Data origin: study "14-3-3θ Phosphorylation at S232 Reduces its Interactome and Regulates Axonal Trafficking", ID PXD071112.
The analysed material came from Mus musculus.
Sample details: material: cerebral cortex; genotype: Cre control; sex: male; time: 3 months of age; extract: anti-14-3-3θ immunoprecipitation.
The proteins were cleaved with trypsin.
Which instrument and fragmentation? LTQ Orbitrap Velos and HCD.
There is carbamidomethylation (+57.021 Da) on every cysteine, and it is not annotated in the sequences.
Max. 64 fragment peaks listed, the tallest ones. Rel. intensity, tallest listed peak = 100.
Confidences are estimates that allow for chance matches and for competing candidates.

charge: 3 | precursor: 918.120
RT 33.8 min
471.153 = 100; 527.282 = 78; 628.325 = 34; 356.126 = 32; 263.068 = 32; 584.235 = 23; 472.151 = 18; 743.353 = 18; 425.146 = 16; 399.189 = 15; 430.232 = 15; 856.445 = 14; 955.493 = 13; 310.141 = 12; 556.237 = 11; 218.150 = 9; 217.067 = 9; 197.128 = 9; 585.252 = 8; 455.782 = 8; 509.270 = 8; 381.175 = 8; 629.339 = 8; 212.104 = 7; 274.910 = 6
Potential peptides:
1. QPMDLENPVSSVASQTLVLDTPPDAK - 90%
Modifications: none; Molecular formula: C118H194N30O43S; Cleavages seen: 8 of 25; From protein: Regulator of G-protein signaling 14 (Rgs14, P97492); Position in protein: 425-450; Organism: Mus musculus; Measured neutral mass: 2751.338 Da; Stretches of unproven order: Q1-L5, E6-L17, P23-D24, A25-K26
Peak annotations:
218.15 y2
310.14 internal PPD
381.18 internal PPDA
430.23 y4
509.27 y5-H2O
527.28 y5
585.25 b5
628.33 y6
743.35 y7
856.45 y8
955.49 y9